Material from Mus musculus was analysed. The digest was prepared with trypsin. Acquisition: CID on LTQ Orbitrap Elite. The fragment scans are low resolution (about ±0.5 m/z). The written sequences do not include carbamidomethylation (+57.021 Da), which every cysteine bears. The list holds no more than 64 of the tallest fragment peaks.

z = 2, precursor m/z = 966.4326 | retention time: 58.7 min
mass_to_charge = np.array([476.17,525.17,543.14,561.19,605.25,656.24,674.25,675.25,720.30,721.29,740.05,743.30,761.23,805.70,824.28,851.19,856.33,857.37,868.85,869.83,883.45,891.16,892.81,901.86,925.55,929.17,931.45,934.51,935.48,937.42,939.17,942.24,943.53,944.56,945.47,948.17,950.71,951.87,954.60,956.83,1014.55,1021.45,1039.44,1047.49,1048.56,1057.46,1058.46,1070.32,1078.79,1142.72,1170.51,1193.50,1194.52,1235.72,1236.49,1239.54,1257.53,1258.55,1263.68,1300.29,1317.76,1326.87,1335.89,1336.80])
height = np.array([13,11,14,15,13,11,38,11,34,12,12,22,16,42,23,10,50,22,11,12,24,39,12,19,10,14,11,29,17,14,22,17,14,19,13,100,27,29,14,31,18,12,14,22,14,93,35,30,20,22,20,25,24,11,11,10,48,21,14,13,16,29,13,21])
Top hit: (carb)-STNTDLSLSSYDEGQGSK
Match probability: 0.65
Observed mass: 1930.851 Da
Marked peaks: 476.17 -> y5; 605.25 -> y6; 720.30 -> y7; 721.29 -> y7 iso1; 743.30 -> y14^2; 883.45 -> y8; 1039.44 -> y10-18; 1057.46 -> y10; 1058.46 -> y10 iso1; 1170.51 -> y11; 1239.54 -> y12-18; 1257.53 -> y12; 1258.55 -> y12 iso1